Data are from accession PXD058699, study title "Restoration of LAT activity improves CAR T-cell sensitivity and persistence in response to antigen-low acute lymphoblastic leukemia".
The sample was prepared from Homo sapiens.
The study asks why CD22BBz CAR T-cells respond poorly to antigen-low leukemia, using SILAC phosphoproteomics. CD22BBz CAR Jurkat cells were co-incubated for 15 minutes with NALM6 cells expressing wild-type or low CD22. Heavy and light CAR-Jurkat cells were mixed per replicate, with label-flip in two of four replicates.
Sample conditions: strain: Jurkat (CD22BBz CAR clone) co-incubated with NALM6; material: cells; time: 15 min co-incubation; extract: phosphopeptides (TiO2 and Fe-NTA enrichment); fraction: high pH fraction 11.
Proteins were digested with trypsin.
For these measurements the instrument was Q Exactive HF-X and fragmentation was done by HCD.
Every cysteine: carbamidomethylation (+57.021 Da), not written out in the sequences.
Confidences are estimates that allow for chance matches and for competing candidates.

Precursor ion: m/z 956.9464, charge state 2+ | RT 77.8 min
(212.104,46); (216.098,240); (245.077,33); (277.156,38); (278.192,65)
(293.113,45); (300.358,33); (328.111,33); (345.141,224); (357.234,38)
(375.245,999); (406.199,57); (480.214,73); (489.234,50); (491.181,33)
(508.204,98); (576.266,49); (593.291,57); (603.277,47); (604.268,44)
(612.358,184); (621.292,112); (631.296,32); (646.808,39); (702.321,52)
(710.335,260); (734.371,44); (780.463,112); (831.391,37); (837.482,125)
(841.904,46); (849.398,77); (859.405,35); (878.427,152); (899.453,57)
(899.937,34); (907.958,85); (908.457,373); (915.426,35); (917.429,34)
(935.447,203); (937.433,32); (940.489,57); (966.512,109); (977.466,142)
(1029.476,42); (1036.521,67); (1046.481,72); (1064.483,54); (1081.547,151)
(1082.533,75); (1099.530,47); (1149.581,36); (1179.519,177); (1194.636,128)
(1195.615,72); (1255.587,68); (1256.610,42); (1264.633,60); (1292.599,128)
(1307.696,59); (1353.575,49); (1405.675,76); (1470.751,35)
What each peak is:
216.098  b2
245.077  int(DE)
277.156  int(YL)
278.192  y2
293.113  int(EY)
328.111  b3-NH3
345.141  b3
357.234  y3-H2O
375.245  y3
406.199  int(EYL)
491.181  b4-NH3
508.204  b4
593.291  a5
603.277  b5-H2O
604.268  b5-NH3
612.358  y6-H3PO4
621.292  b5
646.808  y12^2+
710.335  y6
734.371  b6
831.391  b7-H2O
837.482  y9-H3PO4
849.398  b7
878.427  y8
907.958  prec-H3PO4^2+
917.429  y9-H2O
935.447  y9
966.512  y10-H3PO4
1046.481  y10-H2O
1064.483  y10
1081.547  y11-H3PO4
1179.519  y11
1194.636  y12-H3PO4
1292.599  y12
1307.696  y13-H3PO4
1405.675  y13
1470.751  y14-H3PO4
ID: SQEYLLDEGPAPGT[Phospho]PPR[Label:13C(6)]
Estimated confidence: 0.99
Modified residues: phosphorylation on T14 and a heavy SILAC label on R17; Calculated mass: 1911.8711 Da; Bond coverage: 11 of 16; Protein match: Caskin-1 (CASKIN1, Q8WXD9); Order not fixed by the main ion series: S1-Q2, P10-A11, P12-T14, P16-R17